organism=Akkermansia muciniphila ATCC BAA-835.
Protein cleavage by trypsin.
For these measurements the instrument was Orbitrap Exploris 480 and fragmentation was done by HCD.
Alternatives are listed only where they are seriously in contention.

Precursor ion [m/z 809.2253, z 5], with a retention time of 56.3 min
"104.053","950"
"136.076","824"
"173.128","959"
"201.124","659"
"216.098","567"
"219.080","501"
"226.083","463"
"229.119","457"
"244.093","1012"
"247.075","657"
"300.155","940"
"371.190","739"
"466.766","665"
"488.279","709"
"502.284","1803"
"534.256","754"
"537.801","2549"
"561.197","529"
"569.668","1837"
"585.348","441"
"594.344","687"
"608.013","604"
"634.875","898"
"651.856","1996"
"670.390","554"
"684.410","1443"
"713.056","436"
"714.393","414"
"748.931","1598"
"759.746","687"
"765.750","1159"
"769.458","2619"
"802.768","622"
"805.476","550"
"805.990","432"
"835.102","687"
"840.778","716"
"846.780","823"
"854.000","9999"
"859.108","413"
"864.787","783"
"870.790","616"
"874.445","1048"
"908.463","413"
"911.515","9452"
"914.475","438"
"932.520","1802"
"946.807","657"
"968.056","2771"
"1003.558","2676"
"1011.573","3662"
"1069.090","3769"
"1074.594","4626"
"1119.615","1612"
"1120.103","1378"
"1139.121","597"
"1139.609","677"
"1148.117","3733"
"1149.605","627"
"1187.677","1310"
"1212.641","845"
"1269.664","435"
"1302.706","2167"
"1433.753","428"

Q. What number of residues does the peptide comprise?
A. 37 residues long.

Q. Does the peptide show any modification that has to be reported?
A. The answer is no.

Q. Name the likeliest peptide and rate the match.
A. SLAERIVYAAIDMANEGTDSIDPLEVITRAIENAKPR
Probability correct: 99%

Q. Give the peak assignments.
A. 585.348: y5 | 714.393: y6 | 634.875: y11²⁺ | 684.410: y12²⁺ | 748.931: y13²⁺ | 805.476: y14²⁺ | 854.000: y15²⁺ | 569.668: y15³⁺ | 911.515: y16²⁺ | 608.013: y16³⁺ | 968.056: y17²⁺ | 1011.573: y18²⁺ | 1069.090: y19²⁺ | 713.056: y19³⁺ | 1119.615: y20²⁺ | 1148.117: y21²⁺ | 765.750: y21³⁺ | 1212.641: y22²⁺ | 1269.664: y23²⁺ | 846.780: y23³⁺ | 201.124: b2 | 670.390: b6 | 769.458: b7 | 932.520: b8 | 466.766: b8²⁺ | 1003.558: b9 | 502.284: b9²⁺ | 1074.594: b10 | 537.801: b10²⁺ | 1187.677: b11 | 594.344: b11²⁺ | 1302.706: b12 | 651.856: b12²⁺ | 1433.753: b13 | 874.445: b16²⁺ | 1139.121: y21-H2O²⁺ | 1139.609: y21-NH3²⁺ | 173.128: a2 | 216.098: int NE-CO | 219.080: int DM-CO | 226.083: int NE-H2O | 229.119: int ID | 244.093: int NE | 247.075: int DM | 300.155: int AID | 371.190: int AAID | 104.053: imm M | 136.076: imm Y